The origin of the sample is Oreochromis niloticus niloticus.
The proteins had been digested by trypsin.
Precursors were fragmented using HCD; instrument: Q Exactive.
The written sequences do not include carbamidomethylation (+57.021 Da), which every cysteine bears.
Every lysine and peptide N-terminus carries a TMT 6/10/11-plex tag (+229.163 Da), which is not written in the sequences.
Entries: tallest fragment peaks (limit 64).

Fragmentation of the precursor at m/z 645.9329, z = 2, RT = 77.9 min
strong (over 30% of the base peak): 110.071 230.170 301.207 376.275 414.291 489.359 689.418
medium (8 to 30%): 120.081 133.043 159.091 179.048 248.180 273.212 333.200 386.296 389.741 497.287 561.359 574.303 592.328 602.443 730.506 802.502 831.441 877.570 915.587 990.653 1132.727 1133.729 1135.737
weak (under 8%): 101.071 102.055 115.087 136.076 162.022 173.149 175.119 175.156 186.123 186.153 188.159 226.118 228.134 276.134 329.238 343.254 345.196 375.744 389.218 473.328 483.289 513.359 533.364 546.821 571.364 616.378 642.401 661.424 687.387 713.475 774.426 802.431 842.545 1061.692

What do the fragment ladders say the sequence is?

The precursor appears at m/z 645.9329 with charge 2+; its neutral mass is 1289.851 Da.

The y series is read from the C-terminus and starts from water plus a proton (19.018):
y1 376.275: +357.257 = K(+229.16)
y2 489.359: +113.084 = L/I
y3 602.443: +113.084 = L/I
y4 730.506: +128.063 = Q
y5 877.570: +147.064 = F
y6 990.653: +113.083 = L/I
Step from the last y ion to MH+: 300.21 = A with the terminal +229.16

b ladder from the N-terminus, baseline proton = 1.007:
b1 301.207: +300.200 = A with the terminal +229.16
b2 414.291: +113.084 = L/I
b3 561.359: +147.068 = F
b4 689.418: +128.059 = Q
b5 802.502: +113.084 = L/I
b6 915.587: +113.085 = L/I
Gap between the last b ion and the whole peptide (MH+, less water): 357.26 = K(+229.16)

The peptide matched here is ALFQILK; its mass is calculated as 1289.848 Da. Telling L from I takes more than these masses.

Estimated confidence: 95%
Ion assignments: [(230.17, "tag ion"), (376.28, "y1+"), (301.21, "b1+"), (414.29, "b2+"), (489.36, "y2+"), (689.42, "b4+"), (120.08, "immonium F"), (273.21, "a1+"), (561.36, "b3+"), (602.44, "y3+"), (877.57, "y5+"), (802.50, "b5+"), (730.51, "y4+"), (990.65, "y6+"), (915.59, "b6+"), (386.30, "a2+"), (389.22, "LFQ internal"), (101.07, "immonium Q"), (533.36, "a3+"), (276.13, "FQ internal"), (661.42, "a4+"), (713.48, "y4-NH3+")]